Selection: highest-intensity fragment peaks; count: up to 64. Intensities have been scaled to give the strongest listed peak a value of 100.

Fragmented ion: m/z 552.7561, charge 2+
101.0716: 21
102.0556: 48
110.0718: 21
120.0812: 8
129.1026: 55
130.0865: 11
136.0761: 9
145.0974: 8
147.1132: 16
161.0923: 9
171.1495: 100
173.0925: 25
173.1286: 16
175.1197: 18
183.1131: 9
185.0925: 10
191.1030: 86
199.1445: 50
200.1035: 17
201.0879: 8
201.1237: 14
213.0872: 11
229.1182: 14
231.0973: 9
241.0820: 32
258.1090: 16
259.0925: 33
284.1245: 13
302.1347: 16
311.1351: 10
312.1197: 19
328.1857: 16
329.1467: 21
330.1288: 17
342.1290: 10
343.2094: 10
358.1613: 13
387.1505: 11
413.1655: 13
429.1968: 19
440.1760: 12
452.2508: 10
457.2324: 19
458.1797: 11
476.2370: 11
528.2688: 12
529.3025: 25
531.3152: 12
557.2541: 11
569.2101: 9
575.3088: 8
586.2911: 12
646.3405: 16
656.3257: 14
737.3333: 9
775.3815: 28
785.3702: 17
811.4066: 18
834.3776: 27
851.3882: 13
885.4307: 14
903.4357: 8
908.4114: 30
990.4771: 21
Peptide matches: {"VVEEAQEETA": 0.99}
Molecular formula: C45H73N11O21 | Calculated mass: 1103.4982 Da | Precursor mass error: -0.5 ppm | Matched intensity: 43% | Cleavages seen: 7 of 9 | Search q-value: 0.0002
Peak annotations: Q immonium = 101.0716, E immonium = 102.0556, a2 = 171.1495, y2-H2O = 173.0925, y2 = 191.1030, b2 = 199.1445, y3-H2O = 302.1347, int(EAQ-H2O) = 311.1351, int(EEA-H2O) = 312.1197, b3 = 328.1857, int(EAQ) = 329.1467, int(EEA) = 330.1288, int(VEE) = 358.1613, int(QEE) = 387.1505, int(VEEA) = 429.1968, b4 = 457.2324, b5 = 528.2688, b6 = 656.3257, b7 = 785.3702

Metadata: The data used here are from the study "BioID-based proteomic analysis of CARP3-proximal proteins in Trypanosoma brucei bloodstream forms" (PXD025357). The sample material stems from Trypanosoma brucei. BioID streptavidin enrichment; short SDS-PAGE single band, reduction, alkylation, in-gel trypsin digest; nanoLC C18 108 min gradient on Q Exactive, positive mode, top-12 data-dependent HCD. Sample conditions: material: cells; time: bloodstream form. Protein cleavage by trypsin. The spectra were recorded on Q Exactive. Peaks come from MaxQuant's processed lists, in which most multiply charged fragments are given as 1+.